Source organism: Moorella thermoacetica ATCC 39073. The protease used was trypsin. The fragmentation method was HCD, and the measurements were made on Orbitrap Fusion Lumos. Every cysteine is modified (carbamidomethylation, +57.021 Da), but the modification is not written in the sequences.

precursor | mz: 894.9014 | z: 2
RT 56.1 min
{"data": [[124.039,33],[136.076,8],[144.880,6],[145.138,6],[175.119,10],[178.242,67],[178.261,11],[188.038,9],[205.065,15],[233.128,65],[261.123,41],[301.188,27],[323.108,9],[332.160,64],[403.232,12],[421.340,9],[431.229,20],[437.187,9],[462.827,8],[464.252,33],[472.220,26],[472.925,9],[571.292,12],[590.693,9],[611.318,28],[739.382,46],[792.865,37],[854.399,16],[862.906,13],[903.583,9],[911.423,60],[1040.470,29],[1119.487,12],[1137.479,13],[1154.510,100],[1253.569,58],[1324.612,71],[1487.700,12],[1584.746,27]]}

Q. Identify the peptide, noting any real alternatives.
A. {"GM[Oxidation]PYAVNEGDGAFYGPK": 0.99}

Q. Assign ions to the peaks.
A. {"Y immonium": 136.08, "b2": 205.07, "int. PY-CO": 233.13, "int. PY": 261.12, "y3": 301.19, "int. PYA": 332.16, "int. PYAV": 431.23, "y4": 464.25, "b5-CH4SO": 472.22, "b6-CH4SO": 571.29, "y5": 611.32, "y7": 739.38, "y15^2": 792.87, "y8": 854.40, "y9": 911.42, "y10": 1040.47, "y11-NH3": 1137.48, "y11": 1154.51, "y12": 1253.57, "y13": 1324.61, "y14": 1487.70, "y15": 1584.75}

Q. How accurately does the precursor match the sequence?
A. The mass error is +3.2 ppm, as the calculated m/z is 894.8985.

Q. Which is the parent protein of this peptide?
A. Threonine--tRNA ligase (thrS, Q2RHM9), residues 446 to 462 (not unique: other genes encoding it, 1).

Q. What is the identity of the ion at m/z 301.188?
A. m/z 301.188 represents y3, namely the last 3 residues (GPK), charge 1+.